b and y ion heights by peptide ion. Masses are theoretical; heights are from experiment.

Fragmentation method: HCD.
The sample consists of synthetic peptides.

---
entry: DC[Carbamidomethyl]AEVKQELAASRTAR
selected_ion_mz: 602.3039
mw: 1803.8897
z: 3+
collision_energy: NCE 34
mz: [175.1190, 246.1561, 276.0649, 295.6721, 331.1906, 347.1020, 347.2037, 366.7092, 423.2512, 476.1446, 487.7725, 551.8018, 575.2130, 615.8493, 665.3835, 729.9048, 732.4111, 765.4233, 974.5378]
intensity: [1600, 100, 4600, 100, 200, 2200, 300, 300, 1600, 1899, 1200, 5000, 300, 10000, 8198, 7202, 200, 9102, 100]
assignment: ["y1", "y2", "b2", "y5²⁺", "y6²⁺", "b3", "y3", "y7²⁺", "y8²⁺", "b4", "y9²⁺", "y10²⁺", "b5", "y11²⁺", "y12²⁺", "y13²⁺", "y7", "y14²⁺", "y9"]

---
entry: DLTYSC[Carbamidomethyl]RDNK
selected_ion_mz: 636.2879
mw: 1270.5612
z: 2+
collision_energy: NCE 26
mz: [147.1128, 229.1183, 261.1557, 330.1660, 471.7085, 493.2293, 522.2324, 532.2838, 578.7744, 692.3145, 779.3464, 896.3931, 942.4098, 1011.4200, 1043.4575, 1125.4629]
intensity: [1600, 3301, 7500, 3601, 2000, 500, 10000, 600, 4900, 1000, 5400, 700, 4500, 5400, 3601, 1100]
assignment: ["y1", "b2", "y2", "b3", "y7²⁺", "b4", "y8²⁺", "y4", "y9²⁺", "y5", "y6", "b7", "y7", "b8", "y8", "b9"]

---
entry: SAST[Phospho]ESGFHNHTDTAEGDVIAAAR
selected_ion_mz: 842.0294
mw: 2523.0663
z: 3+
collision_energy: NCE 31
mz: [159.0764, 175.1190, 246.1084, 388.2303, 501.3144, 600.3828, 715.4097, 770.8712, 772.4312, 839.4006, 901.4738, 912.9348, 941.4456, 962.8527, 972.5109, 984.9615, 1049.4829, 1073.5586, 1188.5854, 1289.6332, 1426.6921]
intensity: [4900, 2000, 2000, 3999, 4399, 4900, 1600, 3601, 10000, 2800, 9902, 1899, 3701, 1300, 5698, 8799, 4500, 7100, 4500, 3999, 2300]
assignment: ["b2", "y1", "b3", "y4", "y5", "y6", "y7", "y15²⁺", "y8", "y16²⁺", "y9", "y17²⁺", "y18²⁺", "b18²⁺", "y10", "y19²⁺", "y20²⁺", "y11", "y12", "y13", "y14"]

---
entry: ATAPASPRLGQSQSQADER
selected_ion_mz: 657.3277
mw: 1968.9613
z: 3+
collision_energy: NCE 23
mz: [173.0921, 304.1616, 705.3162, 736.3660, 779.8820, 815.4006, 863.9270, 899.4456]
intensity: [690, 517, 345, 1207, 1207, 1207, 10000, 2241]
assignment: ["b2", "y2", "y6", "y13²⁺", "y14²⁺", "y15²⁺", "y16²⁺", "y17²⁺"]

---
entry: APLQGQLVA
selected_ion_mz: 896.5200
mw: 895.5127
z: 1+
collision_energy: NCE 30
mz: [169.0972, 282.1812, 410.2398, 467.2613, 595.3198, 708.4039, 807.4723]
intensity: [3093, 2371, 7217, 4124, 8867, 10000, 5771]
assignment: ["b2", "b3", "b4", "b5", "b6", "b7", "b8"]

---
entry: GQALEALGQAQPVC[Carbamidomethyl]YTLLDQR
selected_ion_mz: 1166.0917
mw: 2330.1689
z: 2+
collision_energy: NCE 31
mz: [175.1190, 186.0873, 257.1244, 303.1775, 370.2085, 418.2045, 499.2511, 531.2885, 570.2882, 644.3726, 683.3723, 740.3937, 745.4203, 868.4523, 908.4836, 939.4894, 1067.5480, 1068.5143, 1167.5826, 1264.6354, 1392.6940, 1463.7311, 1591.7897, 1648.8112, 1761.8953, 1832.9324, 1961.9750]
intensity: [900, 1700, 3799, 8799, 1600, 1600, 900, 1100, 2000, 1000, 1300, 500, 1200, 500, 1000, 800, 300, 2000, 200, 10000, 2600, 2900, 1000, 4099, 1000, 700, 300]
assignment: ["y1", "b2", "b3", "y2", "b4", "y3", "b5", "y4", "b6", "y5", "b7", "b8", "y6", "b9", "y7", "b10", "b11", "y8", "y9", "y10", "y11", "y12", "y13", "y14", "y15", "y16", "y17"]

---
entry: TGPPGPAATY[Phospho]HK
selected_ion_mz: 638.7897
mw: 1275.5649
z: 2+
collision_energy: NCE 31
mz: [147.1128, 159.0764, 256.1292, 284.1717, 353.1819, 410.2034, 462.7024, 511.2288, 527.2014, 559.7551, 588.2659, 628.2491, 699.2862, 770.3233, 867.3760, 924.3975, 1021.4503]
intensity: [200, 100, 500, 100, 100, 300, 200, 1000, 100, 10000, 700, 200, 300, 100, 1000, 700, 2900]
assignment: ["y1", "b2", "b3", "y2", "b4", "b5", "y8²⁺", "y9²⁺", "y3", "y10²⁺", "y11²⁺", "y4", "y5", "y6", "y7", "y8", "y9"]

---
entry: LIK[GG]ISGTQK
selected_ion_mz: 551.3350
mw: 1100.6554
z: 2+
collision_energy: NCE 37
mz: [147.1128, 227.1754, 275.1714, 376.2191, 433.2405, 438.2509, 469.3133, 494.7929, 520.2725, 633.3566, 875.4945, 988.5786]
intensity: [1899, 1200, 1100, 1000, 2200, 1400, 2800, 1000, 10000, 8398, 9502, 1000]
assignment: ["y1", "b2", "y2", "y3", "y4", "y7²⁺", "b3", "y8²⁺", "y5", "y6", "y7", "y8"]

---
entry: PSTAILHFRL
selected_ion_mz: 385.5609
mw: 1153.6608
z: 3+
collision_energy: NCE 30
mz: [132.1019, 185.0921, 286.1397, 286.6688, 288.2030, 343.2108, 357.1768, 399.7529, 434.2398, 435.2714, 470.2609, 485.7953, 512.2903, 529.3113, 572.3303, 685.4144, 798.4985, 869.5356]
intensity: [600, 1000, 700, 3701, 800, 2200, 2800, 1000, 200, 6401, 800, 700, 200, 1300, 10000, 7100, 2600, 2400]
assignment: ["y1", "b2", "b3", "y4²⁺", "y2", "y5²⁺", "b4", "y6²⁺", "b8²⁺", "y3", "b5", "y8²⁺", "b9²⁺", "y9²⁺", "y4", "y5", "y6", "y7"]

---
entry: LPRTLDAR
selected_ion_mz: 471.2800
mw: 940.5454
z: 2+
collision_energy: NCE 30
mz: [175.1190, 246.1561, 366.2116, 367.2452, 414.7379, 575.3148, 581.3770, 696.4039, 767.4410]
intensity: [700, 10000, 100, 200, 300, 300, 100, 7998, 200]
assignment: ["y1", "y2", "y6²⁺", "b3", "y7²⁺", "y5", "b5", "b6", "b7"]

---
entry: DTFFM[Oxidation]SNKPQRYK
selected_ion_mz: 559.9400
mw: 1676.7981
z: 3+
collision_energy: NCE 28
mz: [147.1128, 217.0819, 310.1761, 346.1979, 364.1503, 410.2454, 467.2669, 510.7829, 511.2187, 584.3006, 657.8348, 691.3886, 731.3690, 781.8928, 1020.5585]
intensity: [200, 2400, 200, 300, 400, 200, 300, 1801, 100, 4399, 9302, 1300, 10000, 100, 200]
assignment: ["y1", "b2", "y2", "y5²⁺", "b3", "y6²⁺", "y7²⁺", "y8²⁺", "b4", "y9²⁺", "y10²⁺", "y5", "y11²⁺", "y12²⁺", "y8"]